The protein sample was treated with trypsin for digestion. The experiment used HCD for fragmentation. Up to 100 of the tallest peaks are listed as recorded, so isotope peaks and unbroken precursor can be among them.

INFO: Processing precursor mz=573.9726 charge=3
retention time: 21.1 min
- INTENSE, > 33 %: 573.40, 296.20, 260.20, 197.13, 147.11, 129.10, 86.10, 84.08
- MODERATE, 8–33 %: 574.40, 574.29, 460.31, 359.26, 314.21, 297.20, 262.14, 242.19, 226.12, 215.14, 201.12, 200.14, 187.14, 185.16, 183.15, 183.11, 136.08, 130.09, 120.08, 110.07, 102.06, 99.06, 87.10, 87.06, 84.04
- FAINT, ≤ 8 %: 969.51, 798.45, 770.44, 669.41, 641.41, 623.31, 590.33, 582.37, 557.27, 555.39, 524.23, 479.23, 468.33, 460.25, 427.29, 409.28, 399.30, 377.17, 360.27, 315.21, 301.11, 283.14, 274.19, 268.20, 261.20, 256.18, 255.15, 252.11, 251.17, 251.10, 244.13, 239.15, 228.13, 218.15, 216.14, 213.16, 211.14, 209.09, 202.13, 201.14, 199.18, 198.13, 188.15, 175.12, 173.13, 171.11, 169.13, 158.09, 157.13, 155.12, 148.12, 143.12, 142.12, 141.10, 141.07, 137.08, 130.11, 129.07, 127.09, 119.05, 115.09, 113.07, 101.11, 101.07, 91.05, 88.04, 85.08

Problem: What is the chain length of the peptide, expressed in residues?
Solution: It contains 15 residues.

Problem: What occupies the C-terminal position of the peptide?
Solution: Lysine (K).

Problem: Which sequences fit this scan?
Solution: {"VRIVNSEGNKVFDDK": 0.99}

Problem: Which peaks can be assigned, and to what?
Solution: 84.04 Imm-E-H2O, 84.08 Imm-K-NH3, 85.08 Imm-K-NH3 M+1, 86.10 Imm-L/I, 87.06 Imm-N, 87.10 Imm-L/I M+1, 88.04 Imm-D, 101.11 Imm-K, 102.06 Imm-E, 120.08 b2-NH3 2+, 129.10 y1-H2O, 130.09 y1-NH3, 130.11 y1-H2O M+1, 147.11 y1, 148.12 y1 M+1, 239.15 b2-NH3, 244.13 y2-H2O, 256.18 b2, 262.14 y2, 301.11 int. EGN, 377.17 y3, 468.33 b4, 524.23 y4, 582.37 b5, 590.33 b11-NH3 2+, 623.31 y5, 641.41 a6, 669.41 b6, 798.45 b7, 969.51 b9

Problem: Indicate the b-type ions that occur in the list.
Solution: b2, b4, b5, b6, b7 and b9.